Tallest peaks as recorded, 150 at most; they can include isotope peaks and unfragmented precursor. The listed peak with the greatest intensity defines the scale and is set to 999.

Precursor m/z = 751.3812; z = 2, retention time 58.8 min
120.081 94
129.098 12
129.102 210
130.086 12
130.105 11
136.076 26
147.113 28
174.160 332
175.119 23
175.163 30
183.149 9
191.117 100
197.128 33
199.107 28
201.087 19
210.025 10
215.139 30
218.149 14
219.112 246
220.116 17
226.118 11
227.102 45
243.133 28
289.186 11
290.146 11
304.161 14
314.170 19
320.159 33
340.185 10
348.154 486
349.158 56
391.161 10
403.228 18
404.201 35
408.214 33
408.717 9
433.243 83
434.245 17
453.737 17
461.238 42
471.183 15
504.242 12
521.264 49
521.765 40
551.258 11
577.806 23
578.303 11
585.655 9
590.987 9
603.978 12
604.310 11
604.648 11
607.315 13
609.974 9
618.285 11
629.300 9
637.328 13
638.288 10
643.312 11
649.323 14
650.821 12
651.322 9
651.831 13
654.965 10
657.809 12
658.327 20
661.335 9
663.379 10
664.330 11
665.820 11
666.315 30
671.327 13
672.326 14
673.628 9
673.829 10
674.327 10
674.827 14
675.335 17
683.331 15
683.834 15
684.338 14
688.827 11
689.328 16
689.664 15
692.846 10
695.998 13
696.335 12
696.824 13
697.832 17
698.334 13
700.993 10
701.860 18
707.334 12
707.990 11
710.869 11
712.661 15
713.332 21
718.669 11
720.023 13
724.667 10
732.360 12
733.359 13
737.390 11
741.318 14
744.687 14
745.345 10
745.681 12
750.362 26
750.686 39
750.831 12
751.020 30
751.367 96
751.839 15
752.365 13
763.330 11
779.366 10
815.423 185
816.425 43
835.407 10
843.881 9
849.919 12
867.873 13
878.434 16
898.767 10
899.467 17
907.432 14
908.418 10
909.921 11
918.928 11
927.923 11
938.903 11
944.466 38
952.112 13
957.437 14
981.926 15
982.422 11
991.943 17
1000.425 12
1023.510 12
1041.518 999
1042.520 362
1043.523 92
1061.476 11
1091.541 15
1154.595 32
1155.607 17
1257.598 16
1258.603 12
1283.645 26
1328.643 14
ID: FAEIPEPLTAEER
Probability correct: 99%
Also possible: nothing close
Backbone bonds with an ion: 8 of 12; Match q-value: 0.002; From protein: Bifunctional phosphoribosylaminoimidazolecarboxamide formyltransferase/IMP cyclohydrolase (ADE17, Q5A6R2); Location: 512-524; Organism: Candida albicans; Observed mass: 1500.748 Da; Order taken from the database: F1-A2, P7-T9, A10-E11
Assigned peaks:
mz,ion
1041.518,y9
348.154,b3
1042.520,y9+i
219.112,b2
815.423,y7
191.117,a2
120.081,Imm-F
1043.523,y9+2i
433.243,a4
349.158,b3+i
521.264,y9^2
227.102,internal PE
816.425,y7+i
461.238,b4
521.765,y9^2+i
944.466,y8
408.214,y7^2
197.128,internal LT-H2O
320.159,a3
1154.595,y10
215.139,internal LT
199.107,internal PE-CO
243.133,internal EI
1283.645,y11
175.119,y1
577.806,y10^2
314.170,internal AEI
201.087,internal AE
1155.607,y10+i
220.116,b2+i
434.245,a4+i
304.161,y2
1023.510,y9-H2O
504.242,y4
578.303,y10^2+i
340.185,internal EIP
408.717,y7^2+i

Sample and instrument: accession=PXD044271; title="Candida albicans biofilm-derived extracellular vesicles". Species of origin: Candida albicans. Digest: trypsin. Acquisition was done on Q Exactive HF.